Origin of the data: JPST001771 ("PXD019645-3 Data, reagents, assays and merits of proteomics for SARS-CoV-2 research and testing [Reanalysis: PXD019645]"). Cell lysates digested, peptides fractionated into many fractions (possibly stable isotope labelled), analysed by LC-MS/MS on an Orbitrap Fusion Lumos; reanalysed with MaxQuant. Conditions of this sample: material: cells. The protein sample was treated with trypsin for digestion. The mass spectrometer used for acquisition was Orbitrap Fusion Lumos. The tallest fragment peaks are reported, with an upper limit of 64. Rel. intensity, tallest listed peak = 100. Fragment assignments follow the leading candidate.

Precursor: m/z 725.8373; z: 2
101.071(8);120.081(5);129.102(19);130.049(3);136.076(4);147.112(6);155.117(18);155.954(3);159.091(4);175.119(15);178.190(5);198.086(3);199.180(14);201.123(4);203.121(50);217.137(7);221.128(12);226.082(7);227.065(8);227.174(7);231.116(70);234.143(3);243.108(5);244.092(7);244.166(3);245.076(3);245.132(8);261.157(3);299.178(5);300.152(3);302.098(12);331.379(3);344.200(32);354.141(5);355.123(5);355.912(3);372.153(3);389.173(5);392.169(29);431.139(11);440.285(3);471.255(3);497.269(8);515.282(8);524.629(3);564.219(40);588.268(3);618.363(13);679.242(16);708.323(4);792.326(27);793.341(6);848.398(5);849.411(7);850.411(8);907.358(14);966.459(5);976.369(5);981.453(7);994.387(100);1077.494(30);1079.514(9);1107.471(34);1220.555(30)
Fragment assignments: y1 +R (175.119), y3 +GC[+57.0215] (392.169), y5 +GD (564.219), y6 +D (679.242), y7 +I (792.326), y8 +D (907.358), y9 +S (994.387), y10 +I (1107.471), y11 +L (1220.555), b2 +VM (231.116), b3 +L (344.200), y9-H2O (976.369), a2 (203.121), int LI-CO (199.180), int IS (201.123), int ML-CO (217.137), int LI (227.174), int ML (245.132)
Peptide matches:
- VMLISDIDGDGC[+57.0215]R (0.99)
Formula: C58H99N17O22S2
Monoisotopic mass: 1449.6592 Da
Precursor error: +0.6 ppm
Bonds covered: 9 of 12
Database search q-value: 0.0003
Precursor neutral mass: 1449.660 Da